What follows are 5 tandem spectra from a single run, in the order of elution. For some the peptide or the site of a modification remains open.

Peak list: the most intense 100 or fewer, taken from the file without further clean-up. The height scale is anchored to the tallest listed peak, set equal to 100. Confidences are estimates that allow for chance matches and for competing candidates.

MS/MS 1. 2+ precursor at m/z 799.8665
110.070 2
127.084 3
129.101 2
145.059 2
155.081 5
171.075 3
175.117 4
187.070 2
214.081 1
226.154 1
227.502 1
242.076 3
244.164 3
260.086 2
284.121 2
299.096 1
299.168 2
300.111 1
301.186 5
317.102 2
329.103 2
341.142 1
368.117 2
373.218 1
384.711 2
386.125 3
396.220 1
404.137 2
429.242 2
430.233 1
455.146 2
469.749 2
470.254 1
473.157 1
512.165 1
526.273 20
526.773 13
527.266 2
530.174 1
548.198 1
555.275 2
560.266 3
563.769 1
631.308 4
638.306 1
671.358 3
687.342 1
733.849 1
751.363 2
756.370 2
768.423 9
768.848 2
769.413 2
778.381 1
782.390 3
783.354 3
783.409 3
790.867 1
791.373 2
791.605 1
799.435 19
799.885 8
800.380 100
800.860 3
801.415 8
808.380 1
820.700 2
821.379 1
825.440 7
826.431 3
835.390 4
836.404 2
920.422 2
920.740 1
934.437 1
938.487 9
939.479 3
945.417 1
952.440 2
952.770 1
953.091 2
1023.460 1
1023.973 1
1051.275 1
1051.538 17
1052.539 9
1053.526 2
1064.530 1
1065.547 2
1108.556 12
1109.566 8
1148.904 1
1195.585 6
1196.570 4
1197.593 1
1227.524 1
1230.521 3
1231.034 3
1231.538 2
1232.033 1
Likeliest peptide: GSDGSSGP[Oxidation]P[Oxidation]GPP[Oxidation]GSIGPK
Chance of being right: 0.75
Runners-up: another sequence or form [0.25]
Precursor neutral mass: 1597.718 Da
Peak labels: 244.16 is y2, 301.19 is y3, 768.42 is y8, 825.44 is y9, 938.49 is y10, 469.75 is y10++, 1051.54 is y11, 526.27 is y11++, 1108.56 is y12, 1195.59 is y13, 145.06 is b2, 260.09 is b3, 317.10 is b4, 404.14 is b5, 548.20 is b7, 129.10 is y1-H2O, 226.15 is y2-H2O, 242.08 is b3-H2O, 299.10 is b4-H2O, 386.13 is b5-H2O, 473.16 is b6-H2O, 530.17 is b7-H2O, 790.87 is precursor-H2O++, 127.08 is GP-CO internal, 155.08 is GP internal, 171.08 is GP[Oxidation] internal, 284.12 is GP[Oxidation]P[Oxidation] internal, 341.14 is GP[Oxidation]P[Oxidation]G internal, 470.25 is y10++ M+1, 526.77 is y11++ M+1, 791.37 is precursor-H2O++ M+1, 1052.54 is y11 M+1, 1109.57 is y12 M+1

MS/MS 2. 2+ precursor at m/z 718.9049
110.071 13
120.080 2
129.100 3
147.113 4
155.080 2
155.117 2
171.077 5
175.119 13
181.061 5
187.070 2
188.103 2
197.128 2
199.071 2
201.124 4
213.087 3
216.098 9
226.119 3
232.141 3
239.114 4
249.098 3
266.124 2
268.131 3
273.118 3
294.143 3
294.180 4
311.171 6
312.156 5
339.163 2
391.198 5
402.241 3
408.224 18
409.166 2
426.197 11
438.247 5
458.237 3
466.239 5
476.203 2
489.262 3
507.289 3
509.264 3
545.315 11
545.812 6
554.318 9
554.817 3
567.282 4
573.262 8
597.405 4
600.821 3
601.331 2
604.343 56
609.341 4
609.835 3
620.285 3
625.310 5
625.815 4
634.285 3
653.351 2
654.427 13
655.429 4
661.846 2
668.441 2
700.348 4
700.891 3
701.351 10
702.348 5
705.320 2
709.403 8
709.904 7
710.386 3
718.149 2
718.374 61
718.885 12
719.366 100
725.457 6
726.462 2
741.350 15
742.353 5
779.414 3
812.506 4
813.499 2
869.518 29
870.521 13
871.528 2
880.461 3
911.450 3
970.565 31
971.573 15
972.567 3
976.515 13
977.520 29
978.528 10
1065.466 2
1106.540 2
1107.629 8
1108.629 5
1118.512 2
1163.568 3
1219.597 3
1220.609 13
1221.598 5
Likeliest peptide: LSQHTGSGAPVLLR via the M+1 peak
Chance of being right: 0.99
Runners-up: none found
Intensity explained: 31%
Bonds covered: 9 of 13
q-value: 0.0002
Taxon: Bos taurus
Precursor neutral mass: 1435.795 Da (M+1 peak)
Peak labels: 175.12 is y1, 597.41 is y5, 668.44 is y6, 725.46 is y7, 812.51 is y8, 869.52 is y9, 970.57 is y10, 1107.63 is y11, 554.32 is y11++, 201.12 is b2, 466.24 is b4, 567.28 is b5, 545.32 is y11-H2O++, 609.34 is y12-H2O++, 653.35 is y13-NH3++, 311.17 is b3-H2O, 312.16 is b3-NH3, 509.26 is b11-H2O++, 438.25 is a4, 709.40 is precursor-H2O++, 216.10 is SGA internal, 226.12 is GAP internal, 273.12 is GSGA internal, 110.07 is H immonium, 545.81 is y11-H2O++ M+1, 554.82 is y11++ M+1, 709.90 is precursor-H2O++ M+1, 726.46 is y7 M+1, 870.52 is y9 M+1, 871.53 is y9 M+2, 971.57 is y10 M+1, 1108.63 is y11 M+1

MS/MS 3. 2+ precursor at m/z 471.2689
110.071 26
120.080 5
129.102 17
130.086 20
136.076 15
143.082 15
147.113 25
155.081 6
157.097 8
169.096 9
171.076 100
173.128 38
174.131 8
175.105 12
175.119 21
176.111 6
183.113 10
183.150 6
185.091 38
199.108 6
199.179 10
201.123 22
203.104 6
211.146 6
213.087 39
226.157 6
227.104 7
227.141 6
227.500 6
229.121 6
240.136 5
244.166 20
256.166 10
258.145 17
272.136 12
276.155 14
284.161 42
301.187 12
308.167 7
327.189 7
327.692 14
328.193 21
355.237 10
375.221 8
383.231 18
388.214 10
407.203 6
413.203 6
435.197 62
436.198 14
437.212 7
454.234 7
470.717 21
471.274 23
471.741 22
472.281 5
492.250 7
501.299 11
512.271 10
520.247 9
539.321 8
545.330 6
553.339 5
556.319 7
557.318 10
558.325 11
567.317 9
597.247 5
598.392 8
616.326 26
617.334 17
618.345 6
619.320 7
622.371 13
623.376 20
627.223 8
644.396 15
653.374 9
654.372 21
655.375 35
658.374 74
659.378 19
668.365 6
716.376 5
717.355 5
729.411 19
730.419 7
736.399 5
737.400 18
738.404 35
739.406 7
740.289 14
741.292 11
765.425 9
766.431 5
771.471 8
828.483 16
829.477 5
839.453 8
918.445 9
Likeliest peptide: APPTSLVEK
Chance of being right: 0.55
Runners-up: another sequence or form [0.45]
Precursor neutral mass: 940.523 Da
Peak labels: 147.11 is y1, 276.16 is y2, 375.22 is y3, 169.10 is b2, 454.23 is b5, 567.32 is b6, 129.10 is y1-H2O, 130.09 is y1-NH3, 258.15 is y2-H2O, 658.37 is y6-H2O, 539.32 is a6, 659.38 is y6-H2O M+1

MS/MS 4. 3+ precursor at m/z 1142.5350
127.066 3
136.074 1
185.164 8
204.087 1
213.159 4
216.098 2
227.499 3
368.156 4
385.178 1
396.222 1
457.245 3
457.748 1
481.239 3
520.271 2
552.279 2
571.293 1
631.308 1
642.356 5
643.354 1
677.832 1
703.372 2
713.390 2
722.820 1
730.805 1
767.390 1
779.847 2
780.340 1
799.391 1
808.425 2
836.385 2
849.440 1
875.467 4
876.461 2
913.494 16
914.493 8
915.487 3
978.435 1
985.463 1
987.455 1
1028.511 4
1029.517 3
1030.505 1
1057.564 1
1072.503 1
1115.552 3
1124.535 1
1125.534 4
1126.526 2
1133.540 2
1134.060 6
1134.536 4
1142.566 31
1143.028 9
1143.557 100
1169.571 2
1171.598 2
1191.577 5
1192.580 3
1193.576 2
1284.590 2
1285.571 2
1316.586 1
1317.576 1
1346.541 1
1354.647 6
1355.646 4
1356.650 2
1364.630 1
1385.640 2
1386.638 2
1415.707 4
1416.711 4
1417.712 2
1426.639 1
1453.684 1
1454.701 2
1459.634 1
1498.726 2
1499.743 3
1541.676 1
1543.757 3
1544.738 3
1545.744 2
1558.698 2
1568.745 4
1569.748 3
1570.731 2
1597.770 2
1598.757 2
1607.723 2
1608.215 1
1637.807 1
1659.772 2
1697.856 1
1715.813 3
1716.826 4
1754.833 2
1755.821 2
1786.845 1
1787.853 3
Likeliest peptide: VITN[Deamidated]FNSAHDTDQNLSVDVYYDPLGRPMDK
Chance of being right: 0.40
Runners-up: VITNFN[Deamidated]SAHDTDQNLSVDVYYDPLGRPMDK [0.40]; another sequence or form [0.20]
Same sequence; the site is what is uncertain.
Precursor neutral mass: 3424.583 Da
Peak labels (best match): 913.49 is y8, 457.25 is y8++, 1028.51 is y9, 1191.58 is y10, 1354.65 is y11, 677.83 is y11++, 1568.75 is y13, 1754.83 is y15, 213.16 is b2, 985.46 is b9, 1316.59 is b12, 722.82 is b13++, 1558.70 is b14, 779.85 is b14++, 836.39 is b15++, 1426.64 is b13-H2O, 1541.68 is b14-NH3, 978.44 is b18-NH3++, 185.16 is a2, 136.07 is Y immonium, 457.75 is y8++ M+1, 914.49 is y8 M+1, 1029.52 is y9 M+1, 1192.58 is y10 M+1, 1193.58 is y10 M+2, 1355.65 is y11 M+1, 1356.65 is y11 M+2, 1569.75 is y13 M+1, 1755.82 is y15 M+1

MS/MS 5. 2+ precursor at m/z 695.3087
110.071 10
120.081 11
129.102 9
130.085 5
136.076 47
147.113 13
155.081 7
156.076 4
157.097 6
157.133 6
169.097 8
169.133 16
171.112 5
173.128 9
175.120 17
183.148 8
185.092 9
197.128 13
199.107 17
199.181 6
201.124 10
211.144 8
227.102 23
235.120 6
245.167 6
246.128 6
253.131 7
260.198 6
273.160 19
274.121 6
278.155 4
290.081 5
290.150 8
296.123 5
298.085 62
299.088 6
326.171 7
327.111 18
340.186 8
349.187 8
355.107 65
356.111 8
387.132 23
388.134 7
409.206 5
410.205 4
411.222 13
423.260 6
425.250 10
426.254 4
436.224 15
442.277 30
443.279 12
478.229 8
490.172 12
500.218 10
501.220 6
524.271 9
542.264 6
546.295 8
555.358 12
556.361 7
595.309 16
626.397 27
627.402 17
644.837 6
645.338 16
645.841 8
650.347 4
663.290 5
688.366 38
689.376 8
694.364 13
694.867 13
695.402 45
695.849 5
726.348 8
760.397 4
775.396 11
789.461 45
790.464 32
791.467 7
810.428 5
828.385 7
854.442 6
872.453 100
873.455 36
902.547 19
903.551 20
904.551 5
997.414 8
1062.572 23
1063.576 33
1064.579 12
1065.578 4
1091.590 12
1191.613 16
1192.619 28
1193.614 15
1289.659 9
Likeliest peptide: C[Pyro-carbamidomethyl]GPGYPSPLEAMK
Chance of being right: 0.75
Runners-up: another sequence or form [0.25]
Precursor neutral mass: 1388.603 Da
Peak labels: 147.11 is y1, 278.16 is y2, 349.19 is y3, 478.23 is y4, 688.37 is y6, 775.40 is y7, 872.45 is y8, 595.31 is y11++, 298.09 is b3, 355.11 is b4, 129.10 is y1-H2O, 130.09 is y1-NH3, 854.44 is y8-H2O, 327.11 is a4, 340.19 is PLE internal, 411.22 is PLEA internal, 524.27 is PSPLE internal, 542.26 is PLEAM internal, 136.08 is Y immonium, 299.09 is b3 M+1, 356.11 is b4 M+1, 689.38 is y6 M+1, 873.46 is y8 M+1

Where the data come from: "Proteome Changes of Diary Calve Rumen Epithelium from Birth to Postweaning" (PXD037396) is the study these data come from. The specimen is from Bos taurus. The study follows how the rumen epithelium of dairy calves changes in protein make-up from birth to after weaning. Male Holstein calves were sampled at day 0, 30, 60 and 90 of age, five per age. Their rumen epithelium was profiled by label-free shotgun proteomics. Sample details: strain: Holstein; material: rumen epithelium. The peptides come from proteins digested with trypsin. Precursors were fragmented using HCD; instrument: Q Exactive HF.